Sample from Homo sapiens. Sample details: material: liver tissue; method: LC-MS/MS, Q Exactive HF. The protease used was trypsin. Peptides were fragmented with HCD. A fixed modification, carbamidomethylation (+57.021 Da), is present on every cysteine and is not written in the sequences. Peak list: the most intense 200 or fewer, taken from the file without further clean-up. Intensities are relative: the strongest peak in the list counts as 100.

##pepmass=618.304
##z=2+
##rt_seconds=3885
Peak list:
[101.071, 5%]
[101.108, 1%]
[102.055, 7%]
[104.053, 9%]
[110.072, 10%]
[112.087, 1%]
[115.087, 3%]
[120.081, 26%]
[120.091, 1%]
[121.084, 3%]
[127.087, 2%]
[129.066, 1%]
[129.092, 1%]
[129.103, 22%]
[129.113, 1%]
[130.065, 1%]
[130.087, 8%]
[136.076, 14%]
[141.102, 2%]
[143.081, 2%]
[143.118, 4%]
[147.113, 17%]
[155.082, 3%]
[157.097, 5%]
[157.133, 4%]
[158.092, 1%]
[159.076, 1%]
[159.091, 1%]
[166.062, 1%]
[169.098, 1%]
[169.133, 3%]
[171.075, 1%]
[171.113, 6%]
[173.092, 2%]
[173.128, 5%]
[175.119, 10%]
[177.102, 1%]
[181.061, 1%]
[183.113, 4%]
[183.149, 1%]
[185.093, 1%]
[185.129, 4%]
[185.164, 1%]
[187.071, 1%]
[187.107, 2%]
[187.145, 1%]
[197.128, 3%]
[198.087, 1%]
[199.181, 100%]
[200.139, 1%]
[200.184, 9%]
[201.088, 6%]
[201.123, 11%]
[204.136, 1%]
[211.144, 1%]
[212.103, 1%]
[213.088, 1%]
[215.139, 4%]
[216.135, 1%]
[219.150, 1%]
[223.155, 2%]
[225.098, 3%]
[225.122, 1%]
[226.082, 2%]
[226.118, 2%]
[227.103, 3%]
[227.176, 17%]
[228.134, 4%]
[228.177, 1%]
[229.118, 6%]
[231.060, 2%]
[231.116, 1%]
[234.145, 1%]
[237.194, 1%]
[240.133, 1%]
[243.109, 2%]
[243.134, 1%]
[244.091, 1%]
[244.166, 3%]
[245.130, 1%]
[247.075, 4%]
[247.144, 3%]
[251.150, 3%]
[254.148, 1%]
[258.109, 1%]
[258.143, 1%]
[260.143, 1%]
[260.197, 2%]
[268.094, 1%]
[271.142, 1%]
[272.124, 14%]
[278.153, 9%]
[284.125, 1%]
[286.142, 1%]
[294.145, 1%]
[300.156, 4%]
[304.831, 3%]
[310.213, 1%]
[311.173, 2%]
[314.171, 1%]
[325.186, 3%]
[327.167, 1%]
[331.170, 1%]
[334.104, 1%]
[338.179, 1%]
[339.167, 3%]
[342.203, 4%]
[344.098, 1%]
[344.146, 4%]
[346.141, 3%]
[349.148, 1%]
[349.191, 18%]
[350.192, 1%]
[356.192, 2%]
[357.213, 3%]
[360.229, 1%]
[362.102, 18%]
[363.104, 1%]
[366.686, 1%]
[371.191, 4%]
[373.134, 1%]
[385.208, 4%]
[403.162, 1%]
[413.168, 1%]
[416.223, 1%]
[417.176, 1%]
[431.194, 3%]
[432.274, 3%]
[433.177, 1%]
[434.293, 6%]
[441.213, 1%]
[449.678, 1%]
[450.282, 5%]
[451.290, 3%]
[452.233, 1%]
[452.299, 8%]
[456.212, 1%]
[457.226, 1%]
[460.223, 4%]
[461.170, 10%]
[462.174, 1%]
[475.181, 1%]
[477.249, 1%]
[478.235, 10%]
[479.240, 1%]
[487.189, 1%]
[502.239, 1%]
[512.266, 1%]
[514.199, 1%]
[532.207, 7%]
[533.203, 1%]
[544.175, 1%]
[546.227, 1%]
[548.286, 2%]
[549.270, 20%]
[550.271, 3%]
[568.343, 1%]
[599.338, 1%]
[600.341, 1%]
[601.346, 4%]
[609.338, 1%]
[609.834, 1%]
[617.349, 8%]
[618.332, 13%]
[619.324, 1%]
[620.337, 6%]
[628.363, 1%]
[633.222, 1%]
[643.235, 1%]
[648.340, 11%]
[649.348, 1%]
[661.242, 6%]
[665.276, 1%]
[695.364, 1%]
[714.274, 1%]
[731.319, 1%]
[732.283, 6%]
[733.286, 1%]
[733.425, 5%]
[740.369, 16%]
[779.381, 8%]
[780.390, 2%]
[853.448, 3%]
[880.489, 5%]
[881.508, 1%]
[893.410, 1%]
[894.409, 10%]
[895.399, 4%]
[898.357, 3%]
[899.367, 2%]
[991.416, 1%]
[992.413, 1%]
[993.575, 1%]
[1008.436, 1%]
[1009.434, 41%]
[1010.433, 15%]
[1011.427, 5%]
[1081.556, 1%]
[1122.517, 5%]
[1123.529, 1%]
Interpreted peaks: K immonium at 101.108, M immonium at 104.053, y1-H2O at 129.103, y1-NH3 at 130.087, VA-CO internal at 143.118, y1 at 147.113, VA internal at 171.113, AQ[Deamidated]-CO internal at 173.092, a2 at 199.181, a2 isotope at 200.184, AQ[Deamidated] internal at 201.088, ID-CO internal at 201.123, b2 at 227.176, b2 isotope at 228.177, ID internal at 229.118, DD internal at 231.060, MV internal at 231.116, DM internal at 247.075, y2-H2O at 260.143, AQ[Deamidated]A internal at 272.124, y2 at 278.153, VAQ[Deamidated] internal at 300.156, b3 at 342.203, IDD internal at 344.146, DMV internal at 346.141, y3 at 349.191, y3 isotope at 350.192, DDM internal at 362.102, DDM internal isotope at 363.104, VAQ[Deamidated]A internal at 371.191, AQ[Deamidated]AM internal at 403.162, MVAQ[Deamidated] internal at 431.194, b4 at 457.226, y4-H2O at 460.223, DDMV internal at 461.170, DDMV internal isotope at 462.174, y4 at 478.235, y4 isotope at 479.240, y5 at 549.270, y5 isotope at 550.271, y6 at 648.340, y6 isotope at 649.348, b7-H2O at 740.369, y7 at 779.381, y7 isotope at 780.390, y8 at 894.409, y9-H2O at 991.416, y9-NH3 at 992.413, y9 at 1009.434, y9 isotope at 1010.433, y10 at 1122.517, y10 isotope at 1123.529
Candidates, best first:
#1 LIDDMVAQ[Deamidated]AMK [0.99]
Modifications: deamidation on Q8
Molecular formula: C52H90N12O18S2
Calculated monoisotopic mass: 1234.5937 Da
Taxon: Homo sapiens
Measured neutral mass: 1234.593 Da
Order not fixed by the main ion series: none